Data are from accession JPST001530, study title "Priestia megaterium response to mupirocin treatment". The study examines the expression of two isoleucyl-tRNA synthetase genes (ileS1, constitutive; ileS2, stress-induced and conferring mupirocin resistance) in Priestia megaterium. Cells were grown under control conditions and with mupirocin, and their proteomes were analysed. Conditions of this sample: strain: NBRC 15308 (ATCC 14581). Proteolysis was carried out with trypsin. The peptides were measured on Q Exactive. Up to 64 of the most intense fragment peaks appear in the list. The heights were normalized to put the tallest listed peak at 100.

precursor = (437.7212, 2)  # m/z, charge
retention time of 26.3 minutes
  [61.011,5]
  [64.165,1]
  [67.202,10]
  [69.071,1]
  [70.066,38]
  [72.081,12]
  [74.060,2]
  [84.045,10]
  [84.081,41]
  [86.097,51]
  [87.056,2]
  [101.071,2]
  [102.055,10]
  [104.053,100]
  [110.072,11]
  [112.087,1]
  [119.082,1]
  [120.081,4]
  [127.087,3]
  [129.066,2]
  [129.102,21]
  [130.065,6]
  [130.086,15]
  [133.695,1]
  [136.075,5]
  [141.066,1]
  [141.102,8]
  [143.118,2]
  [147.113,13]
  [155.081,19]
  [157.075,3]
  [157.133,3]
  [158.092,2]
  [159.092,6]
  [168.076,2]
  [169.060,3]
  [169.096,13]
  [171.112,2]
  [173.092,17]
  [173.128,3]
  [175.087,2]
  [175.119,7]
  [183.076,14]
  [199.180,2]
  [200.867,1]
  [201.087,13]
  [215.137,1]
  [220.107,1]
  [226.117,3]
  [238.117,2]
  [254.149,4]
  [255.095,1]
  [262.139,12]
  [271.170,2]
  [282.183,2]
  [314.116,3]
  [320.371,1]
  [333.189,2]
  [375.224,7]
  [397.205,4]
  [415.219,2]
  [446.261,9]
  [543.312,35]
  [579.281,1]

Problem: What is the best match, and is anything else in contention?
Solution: EAMPALDK, probability 99%

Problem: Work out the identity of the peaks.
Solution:
104.053 immonium M
86.097 immonium L/I
84.081 immonium K-NH3
70.066 immonium P
543.312 y5
129.102 y1-H2O
173.092 a2
130.086 y1-NH3
183.076 b2-H2O
147.113 y1
201.087 b2
169.096 int(PA)
262.139 y2
102.055 a1
84.045 immonium E-H2O
446.261 y4
141.102 int(PA-CO)
375.224 y3
397.205 int(PALD)
314.116 b3-H2O
282.183 int(PAL)

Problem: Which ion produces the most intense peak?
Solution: Ion immonium M is the peak at m/z 104.053: the immonium ion of methionine.

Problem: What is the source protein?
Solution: Glutamate-1-semialdehyde 2,1-aminomutase (hemL, A0A0B6ART6), residues 104 to 111.